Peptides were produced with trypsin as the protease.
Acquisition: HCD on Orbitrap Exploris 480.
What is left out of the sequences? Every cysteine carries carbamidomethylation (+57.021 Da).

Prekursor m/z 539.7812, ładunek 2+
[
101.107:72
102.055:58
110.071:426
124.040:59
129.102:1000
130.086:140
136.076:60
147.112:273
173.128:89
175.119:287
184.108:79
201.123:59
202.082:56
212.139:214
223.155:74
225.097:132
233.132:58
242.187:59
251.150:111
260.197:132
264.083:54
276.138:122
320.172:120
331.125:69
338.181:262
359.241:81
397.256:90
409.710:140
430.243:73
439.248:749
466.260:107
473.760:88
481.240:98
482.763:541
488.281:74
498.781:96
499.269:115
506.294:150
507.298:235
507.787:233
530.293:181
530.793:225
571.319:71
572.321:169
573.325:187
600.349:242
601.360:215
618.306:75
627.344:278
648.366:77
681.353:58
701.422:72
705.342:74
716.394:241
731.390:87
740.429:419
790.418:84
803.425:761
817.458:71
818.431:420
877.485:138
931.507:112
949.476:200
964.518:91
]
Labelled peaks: imm. K 101.107 | imm. E 102.055 | y1 175.119 | b2-CH4SO 212.139 | b2 276.138 | y3 359.241 | y8++ 466.260 | y4 488.281 | y5 601.360 | y6 716.394 | y7 803.425 | y8 931.507
Best hit: M[Oxidation]KSDIEIAR
Assignment confidence: near certain
Modifications: oxidation on M1
Precursor error: -0.9 ppm
Intensity explained: 20%
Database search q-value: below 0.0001
Observed mass: 1077.548 Da
Apparently also in the isolation window: ISHLTEHLK [z=2] - y1 147.112 | b2 201.123 | y2 260.197 | b3 338.181 | y3 397.256 | y5 627.344 | b6 681.353 | y6 740.429 | y7 877.485 | y8 964.518